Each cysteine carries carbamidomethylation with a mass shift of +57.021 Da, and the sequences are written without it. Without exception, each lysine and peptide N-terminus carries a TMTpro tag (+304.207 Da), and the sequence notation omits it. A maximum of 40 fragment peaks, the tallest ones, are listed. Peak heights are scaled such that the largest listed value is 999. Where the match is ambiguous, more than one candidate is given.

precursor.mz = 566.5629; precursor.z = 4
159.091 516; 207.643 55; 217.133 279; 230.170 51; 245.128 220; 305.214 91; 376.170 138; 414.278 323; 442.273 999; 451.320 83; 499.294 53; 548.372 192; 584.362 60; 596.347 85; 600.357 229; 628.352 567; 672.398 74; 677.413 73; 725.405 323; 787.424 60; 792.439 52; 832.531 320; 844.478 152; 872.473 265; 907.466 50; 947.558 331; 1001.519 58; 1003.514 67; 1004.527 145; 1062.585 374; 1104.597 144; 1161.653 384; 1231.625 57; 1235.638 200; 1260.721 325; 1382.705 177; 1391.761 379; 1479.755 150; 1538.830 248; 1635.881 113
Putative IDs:
  HWPFMVVN[+0.9840]DAGRPK, probability 0.99
Monoisotopic mass: 2262.2229 Da; Cleavages seen: 11 of 13; Protein's organism: Mus musculus; Residues the ladder does not order: A10-R12
Peak identities:
- b1, 442.27
- b2, 628.35
- Imm-W, 159.09
- y8, 1161.65
- y10, 1391.76
- y7, 1062.59
- y6, 947.56
- y9, 1260.72
- a1, 414.28
- b3, 725.41
- y5, 832.53
- int(PF-CO), 217.13
- b4, 872.47
- y11, 1538.83
- a2, 600.36
- int(PF), 245.13
- y2, 548.37
- a4, 844.48
- int(PFM), 376.17
- y12, 1635.88
- cleaved tag, 305.21
- y1, 451.32
- b5, 1003.51

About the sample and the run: The biological material was derived from Mus musculus. Recorded for this sample: material: chondrocytes; extract: total protein (unenriched); fraction: 05. Protease for the digest: trypsin. Tandem mass spectra were obtained on Orbitrap Fusion Lumos.